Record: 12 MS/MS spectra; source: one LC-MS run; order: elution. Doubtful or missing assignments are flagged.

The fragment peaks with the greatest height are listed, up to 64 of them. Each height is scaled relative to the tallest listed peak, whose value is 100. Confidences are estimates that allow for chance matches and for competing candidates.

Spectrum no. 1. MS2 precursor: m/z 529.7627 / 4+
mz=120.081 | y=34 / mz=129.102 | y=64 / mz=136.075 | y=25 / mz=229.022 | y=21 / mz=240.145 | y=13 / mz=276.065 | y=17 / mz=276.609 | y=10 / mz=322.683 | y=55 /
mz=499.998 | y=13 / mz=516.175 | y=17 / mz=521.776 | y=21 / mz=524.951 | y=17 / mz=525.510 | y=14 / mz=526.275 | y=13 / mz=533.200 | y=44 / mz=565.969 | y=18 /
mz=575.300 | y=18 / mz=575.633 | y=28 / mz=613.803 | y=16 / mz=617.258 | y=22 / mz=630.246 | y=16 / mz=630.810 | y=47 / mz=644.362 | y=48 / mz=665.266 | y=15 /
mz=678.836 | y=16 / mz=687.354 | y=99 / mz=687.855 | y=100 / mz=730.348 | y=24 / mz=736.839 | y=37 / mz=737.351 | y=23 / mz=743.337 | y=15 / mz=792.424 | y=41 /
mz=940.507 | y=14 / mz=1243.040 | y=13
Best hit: KC[+57.0215]DEPILSNRSGDHRGKF
Posterior probability: 90%
Chemical formula: C88H142N30O29S
Bond coverage: 5 of 17
Residues the ladder does not order: K1-E4, S8-D13, H14-F18
Fragment matches:
y5: 644.362
y5 2+: 322.683
y11 2+: 630.810
y12 2+: 687.354
y14 2+: 792.424
b4: 533.200
b5: 630.246
b6: 743.337
b13 2+: 736.839
y12-NH3 2+: 678.836
b4-NH3: 516.175
precursor-NH3 4+: 525.510
internal C[+57.0215]D: 276.065
imm(F): 120.081
y12 2+ M+1: 687.855

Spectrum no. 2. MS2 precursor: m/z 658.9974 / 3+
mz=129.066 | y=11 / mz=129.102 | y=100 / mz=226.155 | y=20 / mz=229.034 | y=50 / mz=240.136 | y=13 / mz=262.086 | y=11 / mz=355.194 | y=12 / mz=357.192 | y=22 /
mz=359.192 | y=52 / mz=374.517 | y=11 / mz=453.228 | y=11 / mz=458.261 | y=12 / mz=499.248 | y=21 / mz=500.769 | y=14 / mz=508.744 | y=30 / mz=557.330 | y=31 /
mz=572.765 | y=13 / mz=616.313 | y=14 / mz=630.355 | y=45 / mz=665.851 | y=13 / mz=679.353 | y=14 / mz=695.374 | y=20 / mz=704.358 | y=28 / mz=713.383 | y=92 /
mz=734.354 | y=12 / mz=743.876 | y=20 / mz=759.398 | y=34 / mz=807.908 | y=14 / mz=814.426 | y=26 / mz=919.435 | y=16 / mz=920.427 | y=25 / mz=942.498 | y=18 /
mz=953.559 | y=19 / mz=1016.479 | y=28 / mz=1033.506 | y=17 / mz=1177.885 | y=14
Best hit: KTEVVM[+15.9949]NSQQTPVGTPKD
Posterior probability: 90%
Chemical formula: C82H139N23O31S
Bond coverage: 8 of 17
Residues the ladder does not order: K1-E3, N7-S8, P12-D18
Fragment matches:
y7: 713.383
y7 2+: 357.192
y8: 814.426
y9: 942.498
b3: 359.192
b4: 458.261
b5: 557.330
b6: 704.358
b8 2+: 453.228
b9: 1033.506
y5-H2O: 499.248
y7-H2O: 695.374
b9-NH3: 1016.479
b9-NH3 2+: 508.744
b10-NH3 2+: 572.765
internal PK: 226.155
internal M[+15.9949]N: 262.086

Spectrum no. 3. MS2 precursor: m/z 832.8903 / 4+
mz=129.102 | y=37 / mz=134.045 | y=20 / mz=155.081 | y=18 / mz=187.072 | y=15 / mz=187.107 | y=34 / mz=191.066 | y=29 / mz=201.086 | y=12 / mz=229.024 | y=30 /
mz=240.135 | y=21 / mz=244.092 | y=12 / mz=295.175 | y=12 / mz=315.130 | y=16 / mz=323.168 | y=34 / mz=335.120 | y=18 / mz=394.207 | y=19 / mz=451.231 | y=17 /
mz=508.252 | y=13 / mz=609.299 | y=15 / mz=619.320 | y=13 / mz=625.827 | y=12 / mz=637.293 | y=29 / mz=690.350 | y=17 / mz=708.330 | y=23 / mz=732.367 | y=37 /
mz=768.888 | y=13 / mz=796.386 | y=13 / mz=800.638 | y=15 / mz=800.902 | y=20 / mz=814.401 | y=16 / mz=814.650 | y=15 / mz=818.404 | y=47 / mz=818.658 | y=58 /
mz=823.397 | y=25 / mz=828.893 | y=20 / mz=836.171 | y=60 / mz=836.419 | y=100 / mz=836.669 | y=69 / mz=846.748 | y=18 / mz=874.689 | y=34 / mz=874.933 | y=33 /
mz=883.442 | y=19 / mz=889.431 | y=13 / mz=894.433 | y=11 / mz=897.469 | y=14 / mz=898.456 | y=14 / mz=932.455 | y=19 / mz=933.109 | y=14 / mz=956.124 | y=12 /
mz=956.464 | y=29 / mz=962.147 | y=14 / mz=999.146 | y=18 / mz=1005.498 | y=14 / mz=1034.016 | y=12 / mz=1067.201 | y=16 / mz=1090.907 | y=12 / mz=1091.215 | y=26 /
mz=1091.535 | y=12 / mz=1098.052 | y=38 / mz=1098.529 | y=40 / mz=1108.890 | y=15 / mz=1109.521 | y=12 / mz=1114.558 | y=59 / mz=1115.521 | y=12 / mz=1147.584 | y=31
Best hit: KEDLRPSAPQQEGEASKEKEEVAEEAQSGGD
Posterior probability: 90%
Chemical formula: C135H218N40O58
Bond coverage: 9 of 30
Residues the ladder does not order: K1-A8, P9-Q11, G13-E24, S28-G29
Fragment matches:
y1: 134.045
y2: 191.066
y4: 335.120
b8: 897.469
b11 2+: 625.827
b12 2+: 690.350
b24 3+: 889.431
b25 3+: 932.455
b26 3+: 956.124
b2-H2O: 240.135
b26 3+ M+1: 956.464

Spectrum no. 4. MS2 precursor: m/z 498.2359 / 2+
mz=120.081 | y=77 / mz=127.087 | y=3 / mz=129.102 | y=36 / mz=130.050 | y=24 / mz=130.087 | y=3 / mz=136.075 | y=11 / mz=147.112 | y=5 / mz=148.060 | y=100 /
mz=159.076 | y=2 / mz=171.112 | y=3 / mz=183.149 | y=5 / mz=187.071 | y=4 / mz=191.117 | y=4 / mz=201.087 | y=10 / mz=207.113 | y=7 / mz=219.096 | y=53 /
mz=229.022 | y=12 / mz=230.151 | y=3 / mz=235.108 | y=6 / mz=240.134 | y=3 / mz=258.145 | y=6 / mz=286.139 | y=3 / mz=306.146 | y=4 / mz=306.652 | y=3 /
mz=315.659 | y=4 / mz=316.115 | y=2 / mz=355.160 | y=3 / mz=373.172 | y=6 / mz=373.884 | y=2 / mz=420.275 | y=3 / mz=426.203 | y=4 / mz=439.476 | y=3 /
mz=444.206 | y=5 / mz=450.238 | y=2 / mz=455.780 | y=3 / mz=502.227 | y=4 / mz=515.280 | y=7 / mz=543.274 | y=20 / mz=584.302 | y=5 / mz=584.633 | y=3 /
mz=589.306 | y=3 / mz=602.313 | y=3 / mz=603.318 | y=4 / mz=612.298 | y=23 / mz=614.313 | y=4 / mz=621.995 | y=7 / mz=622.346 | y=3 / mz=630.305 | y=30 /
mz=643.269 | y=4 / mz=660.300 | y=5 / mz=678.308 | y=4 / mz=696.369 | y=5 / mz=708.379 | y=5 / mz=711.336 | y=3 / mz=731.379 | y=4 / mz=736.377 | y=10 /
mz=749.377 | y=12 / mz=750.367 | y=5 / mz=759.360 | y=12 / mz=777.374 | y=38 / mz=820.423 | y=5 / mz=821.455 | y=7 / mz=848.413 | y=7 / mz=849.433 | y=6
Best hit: KEDAVSFAE
Posterior probability: 99%
Chemical formula: C43H66N10O17
Bond coverage: 7 of 8
Residues the ladder does not order: K1-E2
Fragment matches:
y1: 148.060
y2: 219.096
b2: 258.145
b3: 373.172
b4: 444.206
b5: 543.274
b6: 630.305
b6 2+: 315.659
b7: 777.374
b8: 848.413
y1-H2O: 130.050
y2-H2O: 201.087
b2-H2O: 240.134
b3-H2O: 355.160
b4-H2O: 426.203
b6-H2O: 612.298
b6-H2O 2+: 306.652
b7-H2O: 759.360
a2: 230.151
a5: 515.280
a6: 602.313
a7: 749.377
a8: 820.423
internal DA-CO: 159.076
internal AV: 171.112
internal DA: 187.071
internal SF-CO: 207.113
internal SF: 235.108
internal DAV: 286.139
internal SFA: 306.146
internal EDA: 316.115
imm(F): 120.081

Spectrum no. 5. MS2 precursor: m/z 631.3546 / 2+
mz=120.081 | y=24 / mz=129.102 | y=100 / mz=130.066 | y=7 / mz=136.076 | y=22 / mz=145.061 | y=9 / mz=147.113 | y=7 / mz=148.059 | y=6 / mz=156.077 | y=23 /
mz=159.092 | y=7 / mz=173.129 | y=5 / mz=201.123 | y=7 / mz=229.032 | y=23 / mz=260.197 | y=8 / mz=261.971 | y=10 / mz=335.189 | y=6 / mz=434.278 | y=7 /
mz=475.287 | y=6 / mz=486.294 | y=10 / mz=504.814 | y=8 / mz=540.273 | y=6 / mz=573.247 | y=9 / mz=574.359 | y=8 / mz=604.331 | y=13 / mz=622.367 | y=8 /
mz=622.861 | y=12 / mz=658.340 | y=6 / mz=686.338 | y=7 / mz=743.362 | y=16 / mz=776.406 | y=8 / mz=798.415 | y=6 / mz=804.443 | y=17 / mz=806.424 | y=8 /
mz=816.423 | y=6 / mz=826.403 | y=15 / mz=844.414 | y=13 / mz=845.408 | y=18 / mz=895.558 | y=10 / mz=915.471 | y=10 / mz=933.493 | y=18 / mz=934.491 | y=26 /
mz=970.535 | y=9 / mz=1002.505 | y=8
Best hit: KYLEELPEKL
Posterior probability: 90%
Chemical formula: C59H96N12O18
Bond coverage: 3 of 9
Residues the ladder does not order: K1-Y2, L3-L6, P7-E8, K9-L10
Fragment matches:
y2: 260.197
y4: 486.294
y8: 970.535
b6: 776.406
b8: 1002.505
imm(Y): 136.076

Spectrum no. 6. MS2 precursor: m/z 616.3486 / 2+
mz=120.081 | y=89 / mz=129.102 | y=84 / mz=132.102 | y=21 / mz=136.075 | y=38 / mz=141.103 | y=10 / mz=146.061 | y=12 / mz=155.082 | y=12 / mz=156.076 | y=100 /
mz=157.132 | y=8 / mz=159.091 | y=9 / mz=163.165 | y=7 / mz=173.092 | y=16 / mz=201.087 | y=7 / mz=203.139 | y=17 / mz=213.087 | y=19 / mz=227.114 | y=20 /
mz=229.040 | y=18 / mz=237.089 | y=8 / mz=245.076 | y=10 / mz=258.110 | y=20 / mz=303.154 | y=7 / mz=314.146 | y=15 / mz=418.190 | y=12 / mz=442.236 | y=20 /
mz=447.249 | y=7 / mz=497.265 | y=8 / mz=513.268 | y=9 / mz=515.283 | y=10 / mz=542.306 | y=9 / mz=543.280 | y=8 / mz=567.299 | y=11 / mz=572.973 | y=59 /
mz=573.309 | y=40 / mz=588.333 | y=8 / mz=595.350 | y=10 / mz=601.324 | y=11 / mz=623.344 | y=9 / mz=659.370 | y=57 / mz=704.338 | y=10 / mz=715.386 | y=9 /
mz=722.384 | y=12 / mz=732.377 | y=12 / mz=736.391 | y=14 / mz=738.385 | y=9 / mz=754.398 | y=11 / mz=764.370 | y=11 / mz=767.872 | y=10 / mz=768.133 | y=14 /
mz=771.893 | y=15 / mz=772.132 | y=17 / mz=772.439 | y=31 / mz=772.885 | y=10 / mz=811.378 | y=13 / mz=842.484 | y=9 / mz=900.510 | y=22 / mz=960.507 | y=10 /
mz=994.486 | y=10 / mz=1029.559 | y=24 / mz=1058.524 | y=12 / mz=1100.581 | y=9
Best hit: KISGTTALQEAL
Posterior probability: 90%
Chemical formula: C53H94N14O19
Bond coverage: 5 of 11
Residues the ladder does not order: K1-T6, L8-Q9
Fragment matches:
y1: 132.102
y2: 203.139
b6: 588.333
b7: 659.370
b9: 900.510
b10: 1029.559
b10 2+: 515.283
b11: 1100.581
y4-H2O: 442.236

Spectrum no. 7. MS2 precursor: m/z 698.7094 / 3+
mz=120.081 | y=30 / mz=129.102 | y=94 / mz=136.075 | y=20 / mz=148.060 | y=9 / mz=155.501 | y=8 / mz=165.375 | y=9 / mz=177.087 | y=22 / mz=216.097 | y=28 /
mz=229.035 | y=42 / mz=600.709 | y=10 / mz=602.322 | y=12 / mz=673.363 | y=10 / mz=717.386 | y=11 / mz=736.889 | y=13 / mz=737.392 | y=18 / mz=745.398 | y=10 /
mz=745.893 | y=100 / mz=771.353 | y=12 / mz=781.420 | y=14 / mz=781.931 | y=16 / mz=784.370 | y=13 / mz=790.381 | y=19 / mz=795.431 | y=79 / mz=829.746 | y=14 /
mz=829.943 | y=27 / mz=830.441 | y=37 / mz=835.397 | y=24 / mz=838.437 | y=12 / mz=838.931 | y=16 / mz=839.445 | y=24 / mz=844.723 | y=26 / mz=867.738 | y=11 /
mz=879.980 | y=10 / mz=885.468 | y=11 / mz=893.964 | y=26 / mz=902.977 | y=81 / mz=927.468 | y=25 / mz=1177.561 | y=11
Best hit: KVKEGKIFDDVSSGVSQLAS
Posterior probability: 90%
Chemical formula: C91H152N24O32
Bond coverage: 5 of 19
Residues the ladder does not order: K1-S13, S16-Q17, A19-S20
Fragment matches:
y2: 177.087
b13 2+: 717.386
b14 2+: 745.893
b15 2+: 795.431
b17 2+: 902.977
b14-H2O 2+: 736.889
b16-H2O 2+: 829.943
b16-NH3 2+: 830.441
b17-H2O 2+: 893.964
internal SQ: 216.097
imm(F): 120.081
b14-H2O 2+ M+1: 737.392

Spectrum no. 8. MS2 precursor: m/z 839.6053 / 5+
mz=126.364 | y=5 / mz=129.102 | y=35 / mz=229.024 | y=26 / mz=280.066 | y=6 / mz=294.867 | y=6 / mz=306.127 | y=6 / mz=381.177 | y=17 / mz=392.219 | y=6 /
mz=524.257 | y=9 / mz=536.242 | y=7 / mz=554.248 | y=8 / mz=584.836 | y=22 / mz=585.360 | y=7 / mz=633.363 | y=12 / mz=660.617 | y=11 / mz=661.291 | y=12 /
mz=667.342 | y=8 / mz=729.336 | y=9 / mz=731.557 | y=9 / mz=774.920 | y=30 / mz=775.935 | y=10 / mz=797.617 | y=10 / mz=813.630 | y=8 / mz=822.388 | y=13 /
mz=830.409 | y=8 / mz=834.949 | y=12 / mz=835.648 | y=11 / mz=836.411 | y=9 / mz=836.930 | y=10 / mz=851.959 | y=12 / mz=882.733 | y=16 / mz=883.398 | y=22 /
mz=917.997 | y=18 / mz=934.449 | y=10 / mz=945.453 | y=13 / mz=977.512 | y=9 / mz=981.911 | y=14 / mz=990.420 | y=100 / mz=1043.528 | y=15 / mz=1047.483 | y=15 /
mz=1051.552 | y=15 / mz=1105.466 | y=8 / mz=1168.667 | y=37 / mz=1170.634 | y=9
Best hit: KVNRLLDSLEPPGEPGPSTNIPENDTVDGREEKSASDSSG
Posterior probability: 60%
Fragment matches:
y19 2+: 990.420
y19 3+: 660.617
y26 3+: 882.733
b10: 1168.667
b10 2+: 584.836
b11 2+: 633.363
b14 2+: 774.920
b16 2+: 851.959
b20 2+: 1051.552
y19-NH3 2+: 981.911
internal EPPG: 381.177

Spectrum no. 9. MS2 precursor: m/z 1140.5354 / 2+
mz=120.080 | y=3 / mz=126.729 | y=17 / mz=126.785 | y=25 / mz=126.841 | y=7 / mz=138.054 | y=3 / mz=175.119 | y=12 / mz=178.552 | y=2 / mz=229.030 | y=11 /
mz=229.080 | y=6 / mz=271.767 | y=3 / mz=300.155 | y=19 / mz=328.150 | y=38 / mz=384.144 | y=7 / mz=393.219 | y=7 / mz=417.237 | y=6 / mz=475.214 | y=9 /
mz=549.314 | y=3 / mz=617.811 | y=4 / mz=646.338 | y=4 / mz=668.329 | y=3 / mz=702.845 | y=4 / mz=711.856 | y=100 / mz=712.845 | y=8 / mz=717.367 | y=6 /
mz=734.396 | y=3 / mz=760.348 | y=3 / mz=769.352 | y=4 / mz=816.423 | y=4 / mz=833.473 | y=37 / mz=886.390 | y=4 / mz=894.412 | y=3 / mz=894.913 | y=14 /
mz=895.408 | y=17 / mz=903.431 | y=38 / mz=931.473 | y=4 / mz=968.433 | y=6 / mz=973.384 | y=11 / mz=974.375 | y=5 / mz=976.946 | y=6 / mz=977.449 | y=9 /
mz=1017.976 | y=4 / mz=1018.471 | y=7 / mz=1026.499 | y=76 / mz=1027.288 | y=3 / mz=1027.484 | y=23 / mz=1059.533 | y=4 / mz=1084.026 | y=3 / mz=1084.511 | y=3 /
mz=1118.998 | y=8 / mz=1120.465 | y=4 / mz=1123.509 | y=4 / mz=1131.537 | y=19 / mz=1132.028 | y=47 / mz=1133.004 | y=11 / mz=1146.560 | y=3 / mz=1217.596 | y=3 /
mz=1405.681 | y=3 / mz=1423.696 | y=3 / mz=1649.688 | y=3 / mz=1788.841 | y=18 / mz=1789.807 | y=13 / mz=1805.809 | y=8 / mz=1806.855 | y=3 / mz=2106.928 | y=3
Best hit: [+42.0106]-ADVFPGNDSTASQDVANRFAR
Posterior probability: 99%
Chemical formula: C96H146N30O35
Bond coverage: 12 of 20
Residues the ladder does not order: P5-D8, A11-D14, A16-R18
Fragment matches:
y1: 175.119
y3: 393.219
y6: 734.396
y7: 833.473
y11 2+: 617.811
y12 2+: 668.329
y13 2+: 711.856
y17 2+: 903.431
y18 2+: 976.946
y19 2+: 1026.499
y20 2+: 1084.026
b2: 229.080
b3: 328.150
b4: 475.214
b19 2+: 1017.976
y5-NH3: 646.338
y6-NH3: 717.367
y8-NH3: 931.473
y9-NH3: 1059.533
y10-NH3: 1146.560
y11-NH3: 1217.596
y13-NH3: 1405.681
y13-H2O 2+: 702.845
y17-NH3: 1788.841
y17-H2O 2+: 894.412
y17-NH3 2+: 894.913
y18-NH3 2+: 968.433
a3: 300.155
precursor-H2O 2+: 1131.537
precursor-NH3 2+: 1132.028
imm(F): 120.080
y17-NH3 2+ M+1: 895.408
y18 2+ M+1: 977.449
b19 2+ M+1: 1018.471

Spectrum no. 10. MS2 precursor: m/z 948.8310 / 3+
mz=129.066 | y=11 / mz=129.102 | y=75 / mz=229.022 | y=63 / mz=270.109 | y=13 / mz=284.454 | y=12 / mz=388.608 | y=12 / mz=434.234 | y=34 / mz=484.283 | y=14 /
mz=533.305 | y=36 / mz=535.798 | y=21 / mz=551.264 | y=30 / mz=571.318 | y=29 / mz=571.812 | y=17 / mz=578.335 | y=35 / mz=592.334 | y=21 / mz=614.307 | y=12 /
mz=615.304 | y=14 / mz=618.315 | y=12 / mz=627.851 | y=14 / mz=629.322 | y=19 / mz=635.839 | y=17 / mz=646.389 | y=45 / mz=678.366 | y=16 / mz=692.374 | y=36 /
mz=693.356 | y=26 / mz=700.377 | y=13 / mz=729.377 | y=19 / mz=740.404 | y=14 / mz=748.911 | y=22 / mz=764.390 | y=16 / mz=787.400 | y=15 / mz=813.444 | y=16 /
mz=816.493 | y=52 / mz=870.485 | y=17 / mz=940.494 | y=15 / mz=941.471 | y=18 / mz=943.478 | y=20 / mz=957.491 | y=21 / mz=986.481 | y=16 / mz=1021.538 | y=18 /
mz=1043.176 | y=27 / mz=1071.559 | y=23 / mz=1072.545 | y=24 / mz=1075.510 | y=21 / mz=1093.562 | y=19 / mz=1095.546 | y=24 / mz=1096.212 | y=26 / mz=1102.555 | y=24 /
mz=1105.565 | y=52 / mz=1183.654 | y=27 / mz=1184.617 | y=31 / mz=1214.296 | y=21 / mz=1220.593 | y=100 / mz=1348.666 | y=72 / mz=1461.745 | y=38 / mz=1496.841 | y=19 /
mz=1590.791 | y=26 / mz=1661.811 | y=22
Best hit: KQNLSKEELIAELQDC[+57.0215]EGLIVRSAT
Posterior probability: 99%
Chemical formula: C120H206N34O43S
Bond coverage: 14 of 24
Residues the ladder does not order: K1-L4, K6-E8, C16-E17, G18-L19, R22-T25
Fragment matches:
y4: 434.234
y5: 533.305
y6: 646.389
y8: 816.493
y10: 1105.565
y11: 1220.593
y12: 1348.666
y13: 1461.745
y14: 1590.791
y15: 1661.811
b4: 484.283
b5: 571.318
b8: 957.491
b9 2+: 535.798
b10: 1183.654
b10 2+: 592.334
b11 2+: 627.851
b12 2+: 692.374
b13: 1496.841
b13 2+: 748.911
b13-NH3 2+: 740.404
b16-H2O 2+: 941.471

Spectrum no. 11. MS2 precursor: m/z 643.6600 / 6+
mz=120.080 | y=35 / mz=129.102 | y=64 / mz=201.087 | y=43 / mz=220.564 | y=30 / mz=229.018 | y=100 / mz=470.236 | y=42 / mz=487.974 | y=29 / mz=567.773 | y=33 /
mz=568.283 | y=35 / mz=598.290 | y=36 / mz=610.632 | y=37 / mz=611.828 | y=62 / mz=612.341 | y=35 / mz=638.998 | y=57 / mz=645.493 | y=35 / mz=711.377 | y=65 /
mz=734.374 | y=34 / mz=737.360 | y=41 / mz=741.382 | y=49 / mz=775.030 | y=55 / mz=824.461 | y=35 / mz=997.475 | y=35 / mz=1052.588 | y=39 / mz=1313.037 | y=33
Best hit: KFRPSDEHHPEVKADGYVDNLAEAVDLLLQHADK
Posterior probability: 60%
Fragment matches:
y4: 470.236
y5: 598.290
y6: 711.377
y7: 824.461
y9: 1052.588
b8: 997.475
b9 2+: 567.773
y1-H2O: 129.102
imm(F): 120.080

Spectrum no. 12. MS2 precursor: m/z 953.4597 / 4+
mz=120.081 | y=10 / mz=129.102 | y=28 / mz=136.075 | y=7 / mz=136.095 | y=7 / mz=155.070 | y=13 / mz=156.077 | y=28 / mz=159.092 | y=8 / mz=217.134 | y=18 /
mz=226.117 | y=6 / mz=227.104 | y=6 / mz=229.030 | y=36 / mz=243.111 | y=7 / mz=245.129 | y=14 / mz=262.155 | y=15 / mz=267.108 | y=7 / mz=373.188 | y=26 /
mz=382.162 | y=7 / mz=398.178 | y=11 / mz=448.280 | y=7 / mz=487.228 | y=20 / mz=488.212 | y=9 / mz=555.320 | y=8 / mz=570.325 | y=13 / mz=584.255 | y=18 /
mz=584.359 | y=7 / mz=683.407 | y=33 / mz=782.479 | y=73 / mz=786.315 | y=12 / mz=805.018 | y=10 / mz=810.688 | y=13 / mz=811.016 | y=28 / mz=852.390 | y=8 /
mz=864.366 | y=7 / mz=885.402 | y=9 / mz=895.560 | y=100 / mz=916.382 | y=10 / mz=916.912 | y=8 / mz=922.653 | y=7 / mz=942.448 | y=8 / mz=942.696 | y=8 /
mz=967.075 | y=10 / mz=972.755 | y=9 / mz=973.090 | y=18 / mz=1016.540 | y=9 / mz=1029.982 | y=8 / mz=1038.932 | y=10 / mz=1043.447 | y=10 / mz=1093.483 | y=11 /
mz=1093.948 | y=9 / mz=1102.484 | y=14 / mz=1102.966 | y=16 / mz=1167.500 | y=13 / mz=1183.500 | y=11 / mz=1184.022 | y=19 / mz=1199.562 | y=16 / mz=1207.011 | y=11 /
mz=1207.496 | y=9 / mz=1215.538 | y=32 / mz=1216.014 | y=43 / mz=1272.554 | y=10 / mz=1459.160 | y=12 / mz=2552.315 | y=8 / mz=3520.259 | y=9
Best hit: KAGDVVLVIPFQNPEEQDEGWLM[+15.9949]GVKESDWNQH
Posterior probability: 90%
Chemical formula: C169H252N44O55S
Bond coverage: 14 of 32
Residues the ladder does not order: K1-V6, P10-Q12, P14-E15, E16-W21, L22-M23, G24-V25, K26-E27, S28-D29, N31-Q32
Fragment matches:
y1: 156.077
y3: 398.178
y4: 584.255
y6: 786.315
y8: 1043.447
y10: 1199.562
y12 3+: 487.228
y18 2+: 1102.484
y20 2+: 1215.538
y20 3+: 810.688
y21 2+: 1272.554
y24 3+: 972.755
b6: 570.325
b7: 683.407
b8: 782.479
b9: 895.560
b9 2+: 448.280
y2-NH3: 267.108
y18-H2O 2+: 1093.483
y18-NH3 2+: 1093.948
y20-NH3 2+: 1207.011
b3-H2O 2+: 120.081
internal PF-CO: 217.134
internal PE: 227.104
internal QN: 243.111
internal PF: 245.129
internal PFQ: 373.188
imm(W): 159.092
y20 3+ M+1: 811.016
y24 3+ M+1: 973.090

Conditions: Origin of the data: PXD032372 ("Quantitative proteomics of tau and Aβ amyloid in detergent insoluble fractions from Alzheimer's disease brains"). Sample from Homo sapiens. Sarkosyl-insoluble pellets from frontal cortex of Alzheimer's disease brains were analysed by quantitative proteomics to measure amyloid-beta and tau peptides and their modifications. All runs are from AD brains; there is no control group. Enzyme: Lys-N. For these measurements the instrument was Orbitrap Eclipse and fragmentation was done by HCD.